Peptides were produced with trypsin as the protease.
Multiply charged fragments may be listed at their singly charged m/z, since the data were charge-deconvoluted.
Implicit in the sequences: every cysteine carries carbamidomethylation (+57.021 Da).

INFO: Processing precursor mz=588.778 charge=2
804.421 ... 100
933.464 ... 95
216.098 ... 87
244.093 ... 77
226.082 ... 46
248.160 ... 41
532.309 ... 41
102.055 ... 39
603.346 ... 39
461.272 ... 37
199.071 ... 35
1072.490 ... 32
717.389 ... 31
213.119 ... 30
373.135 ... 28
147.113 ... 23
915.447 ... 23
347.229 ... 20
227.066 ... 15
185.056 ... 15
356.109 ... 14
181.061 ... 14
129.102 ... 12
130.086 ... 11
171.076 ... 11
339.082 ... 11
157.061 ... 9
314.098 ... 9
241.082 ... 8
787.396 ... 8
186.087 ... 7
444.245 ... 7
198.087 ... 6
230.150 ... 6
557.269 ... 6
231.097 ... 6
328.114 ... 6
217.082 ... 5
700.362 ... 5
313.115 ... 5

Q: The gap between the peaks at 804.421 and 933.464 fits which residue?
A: Between the peaks lies a gap of 129.043, matching glutamate (E), for which the residue mass is 129.043.

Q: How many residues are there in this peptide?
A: Residue count: 11.

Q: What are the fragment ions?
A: 147.113 is y1, 248.160 is y2, 347.229 is y3, 461.272 is y4, 532.309 is y5, 603.346 is y6, 717.389 is y7, 804.421 is y8, 933.464 is y9, 244.093 is b2, 373.135 is b3, 129.102 is y1-18, 130.086 is y1-17, 230.150 is y2-18, 444.245 is y4-17, 700.362 is y7-17, 787.396 is y8-17, 915.447 is y9-18, 226.082 is b2-18, 227.066 is b2-17, 356.109 is b3-17, 216.098 is a2, 186.087 is int. NA, 199.071 is int. ES-18, 217.082 is int. ES, 102.055 is Imm-E

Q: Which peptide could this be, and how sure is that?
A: {"NEESNAANVTK": 0.99}

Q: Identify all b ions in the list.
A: b2 and b3.

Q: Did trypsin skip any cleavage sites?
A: It has none.

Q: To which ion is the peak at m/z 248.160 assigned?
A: At m/z 248.160 the ion is y2, which denotes the last 2 residues (TK), charge 1+.